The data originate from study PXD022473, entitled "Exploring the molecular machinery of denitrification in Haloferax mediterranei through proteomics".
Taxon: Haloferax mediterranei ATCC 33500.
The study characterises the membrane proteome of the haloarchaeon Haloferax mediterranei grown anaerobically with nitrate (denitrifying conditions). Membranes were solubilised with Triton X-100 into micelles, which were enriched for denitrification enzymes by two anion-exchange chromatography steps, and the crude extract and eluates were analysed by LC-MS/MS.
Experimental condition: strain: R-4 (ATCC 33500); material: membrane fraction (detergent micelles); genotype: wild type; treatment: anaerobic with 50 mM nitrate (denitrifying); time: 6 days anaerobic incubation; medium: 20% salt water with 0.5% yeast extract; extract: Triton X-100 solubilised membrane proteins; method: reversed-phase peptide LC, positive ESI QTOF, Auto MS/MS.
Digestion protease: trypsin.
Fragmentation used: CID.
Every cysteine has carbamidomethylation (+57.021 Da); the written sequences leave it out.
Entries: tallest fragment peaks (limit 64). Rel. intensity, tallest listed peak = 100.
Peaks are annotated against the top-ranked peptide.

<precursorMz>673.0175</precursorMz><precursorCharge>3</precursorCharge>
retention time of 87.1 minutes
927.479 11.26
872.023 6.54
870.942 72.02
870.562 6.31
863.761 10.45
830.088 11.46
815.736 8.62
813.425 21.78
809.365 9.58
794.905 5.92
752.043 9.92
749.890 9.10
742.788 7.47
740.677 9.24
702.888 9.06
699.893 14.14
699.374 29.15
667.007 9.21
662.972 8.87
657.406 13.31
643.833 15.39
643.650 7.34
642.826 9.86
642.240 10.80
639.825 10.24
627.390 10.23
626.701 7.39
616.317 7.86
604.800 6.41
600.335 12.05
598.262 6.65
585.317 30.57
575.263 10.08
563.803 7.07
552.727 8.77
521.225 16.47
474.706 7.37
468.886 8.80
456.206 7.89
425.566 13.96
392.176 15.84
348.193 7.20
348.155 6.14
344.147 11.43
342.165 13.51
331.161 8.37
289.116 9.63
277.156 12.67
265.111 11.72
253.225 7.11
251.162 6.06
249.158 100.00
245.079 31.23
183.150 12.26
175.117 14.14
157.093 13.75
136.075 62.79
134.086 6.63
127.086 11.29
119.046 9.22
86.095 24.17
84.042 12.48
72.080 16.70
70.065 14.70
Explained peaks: immonium P at 70.07 | immonium V at 72.08 | immonium L/I at 86.10 | immonium Y at 136.08 | y1+ at 175.12 | a2+ at 249.16 | b2+ at 277.16 | int DEV at 344.15 | b3+ at 392.18 | b4+ at 521.23 | y10++ at 585.32 | y11++ at 642.83 | precursor-H2O+++ at 667.01 | y12++ at 699.37 | y14++ at 813.43 | y15++ at 870.94 | y16++ at 927.48
Proposed peptides: {"YLDEVLDPERIEAAVER": "probable, 90%"}
PTMs: none
Formula: C88H141N23O31
Calculated monoisotopic mass: 2016.0164 Da
Precursor mass error: +7.1 ppm
Bond coverage: 8 of 16
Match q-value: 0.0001
Protein's organism: Haloferax mediterranei
Observed mass: 2016.031 Da